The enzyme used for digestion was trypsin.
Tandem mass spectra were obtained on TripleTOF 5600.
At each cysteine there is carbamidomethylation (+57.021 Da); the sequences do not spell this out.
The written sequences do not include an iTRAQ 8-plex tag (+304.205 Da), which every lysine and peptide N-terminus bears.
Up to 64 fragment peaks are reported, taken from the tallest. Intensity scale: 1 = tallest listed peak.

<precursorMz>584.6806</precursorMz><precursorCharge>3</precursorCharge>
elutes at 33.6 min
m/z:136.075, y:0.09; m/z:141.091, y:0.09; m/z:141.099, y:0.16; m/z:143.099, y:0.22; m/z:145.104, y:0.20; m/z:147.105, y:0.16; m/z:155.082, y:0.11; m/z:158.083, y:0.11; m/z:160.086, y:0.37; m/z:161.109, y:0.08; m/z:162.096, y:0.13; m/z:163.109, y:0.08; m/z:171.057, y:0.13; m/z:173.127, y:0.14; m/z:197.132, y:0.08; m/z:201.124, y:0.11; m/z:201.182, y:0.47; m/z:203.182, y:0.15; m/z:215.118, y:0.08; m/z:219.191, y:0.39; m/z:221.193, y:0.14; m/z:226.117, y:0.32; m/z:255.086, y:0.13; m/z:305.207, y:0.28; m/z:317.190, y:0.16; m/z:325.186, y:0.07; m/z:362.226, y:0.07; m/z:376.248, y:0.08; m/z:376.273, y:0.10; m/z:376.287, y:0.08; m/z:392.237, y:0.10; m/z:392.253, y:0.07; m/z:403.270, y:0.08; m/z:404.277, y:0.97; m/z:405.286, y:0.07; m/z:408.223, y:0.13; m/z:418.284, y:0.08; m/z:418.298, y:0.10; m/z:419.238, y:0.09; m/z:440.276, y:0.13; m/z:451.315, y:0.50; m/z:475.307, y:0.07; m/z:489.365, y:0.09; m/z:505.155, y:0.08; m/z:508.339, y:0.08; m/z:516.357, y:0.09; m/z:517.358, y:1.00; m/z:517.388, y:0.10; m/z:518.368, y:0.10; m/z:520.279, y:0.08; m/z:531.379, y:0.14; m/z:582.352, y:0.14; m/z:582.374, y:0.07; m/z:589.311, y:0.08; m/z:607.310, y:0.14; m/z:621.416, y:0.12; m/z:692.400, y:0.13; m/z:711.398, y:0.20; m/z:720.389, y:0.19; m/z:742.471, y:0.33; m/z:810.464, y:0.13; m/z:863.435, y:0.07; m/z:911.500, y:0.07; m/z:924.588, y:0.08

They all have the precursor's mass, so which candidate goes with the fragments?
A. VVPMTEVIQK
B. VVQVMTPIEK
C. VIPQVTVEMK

Option C: VIPQVTVEMK. b and y ions that find a matching peak: 2 for A, 2 for B and 8 for C.

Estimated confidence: probable, 90%
Marked peaks: 325.186 -> PQV internal; 376.287 -> a1; 404.277 -> b1; 451.315 -> y1; 489.365 -> a2; 517.358 -> b2; 582.352 -> y2; 711.398 -> y3; 742.471 -> b4; 810.464 -> y4; 911.500 -> y5